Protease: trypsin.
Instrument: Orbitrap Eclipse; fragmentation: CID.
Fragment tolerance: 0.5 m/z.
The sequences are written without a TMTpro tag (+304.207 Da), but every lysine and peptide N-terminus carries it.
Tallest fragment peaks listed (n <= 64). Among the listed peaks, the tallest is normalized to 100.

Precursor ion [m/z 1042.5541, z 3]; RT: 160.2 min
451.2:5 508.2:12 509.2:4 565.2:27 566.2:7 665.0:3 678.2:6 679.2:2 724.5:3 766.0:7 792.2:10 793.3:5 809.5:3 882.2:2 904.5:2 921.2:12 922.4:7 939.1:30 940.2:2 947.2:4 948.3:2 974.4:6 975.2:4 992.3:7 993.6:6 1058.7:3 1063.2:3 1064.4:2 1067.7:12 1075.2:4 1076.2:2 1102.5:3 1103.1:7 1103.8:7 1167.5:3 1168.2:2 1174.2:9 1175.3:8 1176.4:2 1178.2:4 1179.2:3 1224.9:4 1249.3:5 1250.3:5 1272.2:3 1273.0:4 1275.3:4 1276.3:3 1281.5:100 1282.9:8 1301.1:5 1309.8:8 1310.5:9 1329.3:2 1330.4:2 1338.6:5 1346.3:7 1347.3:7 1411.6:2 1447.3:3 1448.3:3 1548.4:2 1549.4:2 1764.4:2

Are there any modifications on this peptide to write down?
No, none.

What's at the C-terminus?
Lysine, symbol K.

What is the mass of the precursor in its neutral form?
That works out to 3124.640 Da: (m/z − 1.00728) × 3.

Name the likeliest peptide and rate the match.
SADQQLQVTATTSQIADAAENIGGK
Match probability: 0.99

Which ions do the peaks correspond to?
y(1): 451.2
y(2): 508.2
y(2) isotope: 509.2
y(3): 565.2
y(3) isotope: 566.2
y(4): 678.2
y(4) isotope: 679.2
y(5): 792.2
y(5) isotope: 793.3
y(6): 921.2
b(15)++: 939.1
b(6): 947.2
b(6) isotope: 948.3
y(7): 992.3
y(8): 1063.2
b(18)++: 1067.7
b(7): 1075.2
b(7) isotope: 1076.2
b(20)++: 1167.5
b(8): 1174.2
b(8) isotope: 1175.3
b(22)++: 1281.5

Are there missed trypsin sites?
None.

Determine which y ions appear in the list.
y1, y2, y3, y4, y5, y6, y7 and y8.

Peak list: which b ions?
b6, b7, b8, b15, b18, b20 and b22.

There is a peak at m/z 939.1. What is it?
What appears at m/z 939.1 is b(15)++, namely the first 15 residues (SADQQLQVTATTSQI), charge 2+.